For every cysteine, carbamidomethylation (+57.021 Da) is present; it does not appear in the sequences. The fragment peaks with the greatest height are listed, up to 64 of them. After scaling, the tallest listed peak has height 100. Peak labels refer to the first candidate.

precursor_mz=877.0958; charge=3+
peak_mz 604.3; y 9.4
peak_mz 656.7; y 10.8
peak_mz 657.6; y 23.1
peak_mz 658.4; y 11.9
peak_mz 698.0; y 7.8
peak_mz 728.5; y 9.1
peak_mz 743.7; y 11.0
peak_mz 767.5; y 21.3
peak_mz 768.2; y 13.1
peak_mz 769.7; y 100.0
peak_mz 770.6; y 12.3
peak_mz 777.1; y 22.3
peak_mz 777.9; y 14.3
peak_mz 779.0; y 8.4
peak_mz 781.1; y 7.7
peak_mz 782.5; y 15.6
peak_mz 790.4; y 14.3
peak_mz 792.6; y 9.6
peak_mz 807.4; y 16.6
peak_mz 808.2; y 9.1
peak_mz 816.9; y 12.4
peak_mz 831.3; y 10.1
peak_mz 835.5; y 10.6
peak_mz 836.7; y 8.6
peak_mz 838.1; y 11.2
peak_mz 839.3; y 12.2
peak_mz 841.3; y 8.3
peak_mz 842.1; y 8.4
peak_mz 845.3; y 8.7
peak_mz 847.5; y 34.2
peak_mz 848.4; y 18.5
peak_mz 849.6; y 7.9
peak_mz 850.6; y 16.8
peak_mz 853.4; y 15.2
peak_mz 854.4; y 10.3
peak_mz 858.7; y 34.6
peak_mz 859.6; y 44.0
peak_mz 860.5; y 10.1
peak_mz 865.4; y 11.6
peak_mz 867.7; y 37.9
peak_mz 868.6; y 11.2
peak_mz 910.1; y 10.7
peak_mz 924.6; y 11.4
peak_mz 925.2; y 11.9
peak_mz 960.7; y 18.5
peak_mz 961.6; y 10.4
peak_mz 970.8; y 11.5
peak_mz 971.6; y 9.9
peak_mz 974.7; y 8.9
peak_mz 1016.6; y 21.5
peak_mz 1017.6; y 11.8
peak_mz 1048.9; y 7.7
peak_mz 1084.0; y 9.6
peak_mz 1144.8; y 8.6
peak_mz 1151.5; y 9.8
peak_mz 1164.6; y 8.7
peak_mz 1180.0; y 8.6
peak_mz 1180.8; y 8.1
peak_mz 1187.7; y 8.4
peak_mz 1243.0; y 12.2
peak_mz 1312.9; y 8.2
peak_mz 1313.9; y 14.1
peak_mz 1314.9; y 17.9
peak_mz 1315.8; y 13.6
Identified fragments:
ion	m/z
y6	604.3
y8	790.4
y9	847.5
y10	960.7
y13	1187.7
y16^2+	743.7
y18^2+	807.4
y20^2+	924.6
b8	782.5
b10	1016.6
b9-H2O or b18^2+	835.5
y9 isotope	848.4
y10 isotope	961.6
b10 isotope	1017.6
Ranking:
1. GVNPDEAVAYGAAVQGGILGGEGGDEVK, 90%
Chemical formula: C112H177N31O42
Calculated mass: 2628.2667 Da
Mass error: -0.4 ppm
Cleavages seen: 8 of 27
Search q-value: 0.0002
Protein: Uncharacterized protein (CHLRE_02g080700v5, A8I7T8)
Protein positions: 387-414
Order not fixed by the main ion series: G1-V8, A9-Y10, G11-A12, A13-Q15, G16-I18, G21-E22, G23-K28

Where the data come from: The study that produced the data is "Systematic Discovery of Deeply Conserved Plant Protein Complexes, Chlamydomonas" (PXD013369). Species: Chlamydomonas reinhardtii. The peptides result from digestion with trypsin. Fragment masses are of low resolution, good to about 0.5 m/z.